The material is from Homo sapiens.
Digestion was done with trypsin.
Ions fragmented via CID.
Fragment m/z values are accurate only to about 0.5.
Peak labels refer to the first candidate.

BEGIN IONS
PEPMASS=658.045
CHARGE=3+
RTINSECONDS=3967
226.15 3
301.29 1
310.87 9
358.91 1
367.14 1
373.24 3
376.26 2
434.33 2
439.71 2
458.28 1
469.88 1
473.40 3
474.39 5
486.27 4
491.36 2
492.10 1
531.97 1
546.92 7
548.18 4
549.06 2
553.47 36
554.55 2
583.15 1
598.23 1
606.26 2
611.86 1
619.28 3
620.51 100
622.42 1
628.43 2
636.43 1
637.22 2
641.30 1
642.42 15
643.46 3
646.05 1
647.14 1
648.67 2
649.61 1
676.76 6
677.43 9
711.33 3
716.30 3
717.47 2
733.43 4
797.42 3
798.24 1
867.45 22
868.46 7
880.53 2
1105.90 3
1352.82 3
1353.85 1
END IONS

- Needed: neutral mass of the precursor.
  1971.113 Da; that is (m/z − 1.00728) times 3.

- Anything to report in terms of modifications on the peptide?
  Yes, it bears a TMT 6/10/11-plex tag on the N-terminus, oxidation on M12 and a TMT 6/10/11-plex tag on K13.

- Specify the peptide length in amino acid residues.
  Peptide length = 13 residues.

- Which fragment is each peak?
  - y3^2, 310.87
- y1, 376.26
- b6^2, 434.33
- b8^2, 546.92
- y7^2, 553.47
- y3 or b9^2, 620.51
- b4, 642.42
- b4 iso1, 643.46
- b10^2, 676.76
- y4, 733.43
- b6, 867.45
- b6 iso1, 868.46
- y5, 880.53
- y7, 1105.90
- b10, 1352.82
- b10 iso1, 1353.85

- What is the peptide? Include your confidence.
  #1 [+229.1629]-APPFPQPQFIPM[+15.9949]K[+229.1629] (prob. 0.99)

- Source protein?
  Tyrosine-protein kinase transmembrane receptor ROR2 (ROR2, Q01974), residues 793 to 805.